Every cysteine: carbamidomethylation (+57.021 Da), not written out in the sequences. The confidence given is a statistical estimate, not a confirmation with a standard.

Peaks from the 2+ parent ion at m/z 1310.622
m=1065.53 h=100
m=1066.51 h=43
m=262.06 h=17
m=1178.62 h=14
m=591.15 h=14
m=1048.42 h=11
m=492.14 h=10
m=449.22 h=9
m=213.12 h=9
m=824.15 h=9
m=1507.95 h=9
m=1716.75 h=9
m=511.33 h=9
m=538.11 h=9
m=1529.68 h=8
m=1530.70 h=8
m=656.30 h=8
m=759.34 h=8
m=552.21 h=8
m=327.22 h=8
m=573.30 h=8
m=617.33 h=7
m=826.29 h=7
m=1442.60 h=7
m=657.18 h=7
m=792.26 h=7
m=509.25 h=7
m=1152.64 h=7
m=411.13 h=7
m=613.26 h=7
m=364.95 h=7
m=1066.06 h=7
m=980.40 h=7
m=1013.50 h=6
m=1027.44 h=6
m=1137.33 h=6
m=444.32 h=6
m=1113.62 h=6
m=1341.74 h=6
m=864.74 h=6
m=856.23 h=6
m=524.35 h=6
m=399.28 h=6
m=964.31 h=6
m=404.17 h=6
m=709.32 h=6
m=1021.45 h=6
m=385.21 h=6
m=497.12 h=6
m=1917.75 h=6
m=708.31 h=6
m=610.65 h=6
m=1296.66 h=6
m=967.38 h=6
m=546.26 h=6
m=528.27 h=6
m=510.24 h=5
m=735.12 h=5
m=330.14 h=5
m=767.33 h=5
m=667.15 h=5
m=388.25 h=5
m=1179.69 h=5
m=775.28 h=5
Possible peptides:
* NM[Oxidation]TEVLSNWSTYIPNSSYLTQR 90%
Modifications: oxidation on M2
Elemental formula: C114H174N30O39S
Calculated mass: 2619.2275 Da
Matched intensity: 37%
Bond coverage: 9 of 21
From protein: AhpC/TSA antioxidant enzyme (Tery_4161, Q10X57)
Neutral mass: 2619.229 Da
Order not shown by the fragments: N1-M2, T3-E4, L6-W9, S10-T11, P14-S16, S17-L19, T20-R22
Identified fragments:
404.17	y3
767.33	y6
1065.53	y9
1178.62	y10
1341.74	y11
1529.68	y13
262.06	b2
492.14	b4
591.15	b5
1442.60	b12
1048.42	y9-17
573.30	b5-18
1179.69	y10 isotope
1530.70	y13 isotope

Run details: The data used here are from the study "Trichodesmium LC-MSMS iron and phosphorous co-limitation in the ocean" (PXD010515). The sample derives from Trichodesmium erythraeum IMS101. The sample: strain: IMS101. For digestion, trypsin was used. The spectra were recorded on Orbitrap Fusion. MS2 resolution: low (0.5 m/z tolerance).